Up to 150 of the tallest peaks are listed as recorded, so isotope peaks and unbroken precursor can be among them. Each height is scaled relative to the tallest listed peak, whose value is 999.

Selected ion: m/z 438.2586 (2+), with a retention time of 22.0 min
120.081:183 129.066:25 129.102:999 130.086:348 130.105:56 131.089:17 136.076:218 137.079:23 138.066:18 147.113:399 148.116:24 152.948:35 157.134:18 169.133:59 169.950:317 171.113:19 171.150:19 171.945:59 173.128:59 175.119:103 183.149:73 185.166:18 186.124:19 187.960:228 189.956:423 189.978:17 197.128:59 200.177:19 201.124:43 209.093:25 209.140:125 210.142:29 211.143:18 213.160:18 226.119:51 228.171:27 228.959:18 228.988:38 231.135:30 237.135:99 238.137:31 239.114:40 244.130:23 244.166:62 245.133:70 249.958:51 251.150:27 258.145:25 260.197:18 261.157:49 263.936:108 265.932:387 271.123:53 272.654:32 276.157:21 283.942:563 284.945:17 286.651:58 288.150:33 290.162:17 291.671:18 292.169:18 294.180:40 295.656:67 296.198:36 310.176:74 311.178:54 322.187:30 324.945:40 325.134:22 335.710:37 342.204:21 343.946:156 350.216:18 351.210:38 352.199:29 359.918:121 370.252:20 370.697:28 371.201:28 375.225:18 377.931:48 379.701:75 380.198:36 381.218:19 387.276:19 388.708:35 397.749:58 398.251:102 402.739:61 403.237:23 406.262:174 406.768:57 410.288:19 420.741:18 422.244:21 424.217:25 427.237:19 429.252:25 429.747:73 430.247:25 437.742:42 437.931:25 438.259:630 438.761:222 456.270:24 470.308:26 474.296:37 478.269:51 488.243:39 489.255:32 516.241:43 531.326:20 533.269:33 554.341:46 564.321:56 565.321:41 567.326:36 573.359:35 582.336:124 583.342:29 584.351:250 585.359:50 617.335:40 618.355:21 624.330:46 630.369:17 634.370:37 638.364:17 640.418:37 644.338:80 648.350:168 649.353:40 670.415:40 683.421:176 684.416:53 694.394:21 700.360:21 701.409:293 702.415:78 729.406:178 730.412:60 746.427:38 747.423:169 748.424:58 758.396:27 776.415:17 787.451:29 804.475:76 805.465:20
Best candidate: AGLRPSFK (0.99)
Error: +0.2 ppm; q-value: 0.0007; Neutral mass: 874.503 Da; Residues whose order the peaks leave open: none
Fragment annotation:
147.11  y1
294.18  y2
381.22  y3
478.27  y4
634.37  y5
804.48  y7
402.74  y7²⁺
129.07  b2
398.25  b4
582.34  b6
291.67  b6²⁺
729.41  b7
129.10  y1-H2O
130.09  y1-NH3
617.34  y5-NH3
787.45  y7-NH3
564.32  b6-H2O
554.34  a6
701.41  a7
429.25  precursor-H2O²⁺
429.75  precursor-NH3²⁺
438.26  precursor²⁺
120.08  imm(F)
130.11  y1-H2O M+1
131.09  y1-NH3 M+1
148.12  y1 M+1
403.24  y7²⁺ M+1
430.25  precursor-NH3²⁺ M+1
438.76  precursor²⁺ M+1
565.32  b6-H2O M+1
583.34  b6 M+1
702.42  a7 M+1
730.41  b7 M+1

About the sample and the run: The sample: organism: Metallosphaera javensis and Candidatus Micrarchaeota ARM-1; material: whole cells; treatment: co-culture with symbiont ARM-1. The peptides come from proteins digested with trypsin. The instrument in this experiment was Orbitrap Exploris 480; ions were fragmented by HCD.